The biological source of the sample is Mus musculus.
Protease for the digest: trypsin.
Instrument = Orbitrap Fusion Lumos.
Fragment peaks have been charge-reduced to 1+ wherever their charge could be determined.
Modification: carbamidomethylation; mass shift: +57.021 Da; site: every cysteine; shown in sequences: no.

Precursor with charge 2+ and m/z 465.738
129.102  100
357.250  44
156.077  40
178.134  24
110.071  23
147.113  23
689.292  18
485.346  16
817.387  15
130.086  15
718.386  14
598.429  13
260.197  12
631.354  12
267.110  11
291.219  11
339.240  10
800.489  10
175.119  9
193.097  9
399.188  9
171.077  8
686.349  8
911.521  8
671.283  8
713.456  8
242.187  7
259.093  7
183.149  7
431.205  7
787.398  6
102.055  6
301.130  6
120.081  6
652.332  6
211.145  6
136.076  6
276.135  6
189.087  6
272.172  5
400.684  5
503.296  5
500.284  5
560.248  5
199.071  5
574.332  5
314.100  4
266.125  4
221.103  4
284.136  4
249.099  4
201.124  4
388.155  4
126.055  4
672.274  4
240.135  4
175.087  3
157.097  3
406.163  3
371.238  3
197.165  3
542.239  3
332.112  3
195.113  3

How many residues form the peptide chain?
It contains 7 residues.

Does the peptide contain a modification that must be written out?
No.

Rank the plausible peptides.
LKEEFQH
Chance of being right: 99%
Not ruled out: none in contention

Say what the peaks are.
m/z 156.08: y1
m/z 284.14: y2
m/z 431.21: y3
m/z 560.25: y4
m/z 689.29: y5
m/z 817.39: y6
m/z 242.19: b2
m/z 266.13: y2-18
m/z 267.11: y2-17
m/z 542.24: y4-18
m/z 671.28: y5-18
m/z 400.68: y6-17^2+
m/z 388.16: int(EEF-18)
m/z 406.16: int(EEF)
m/z 102.06: imm(E)
m/z 110.07: imm(H)
m/z 120.08: imm(F)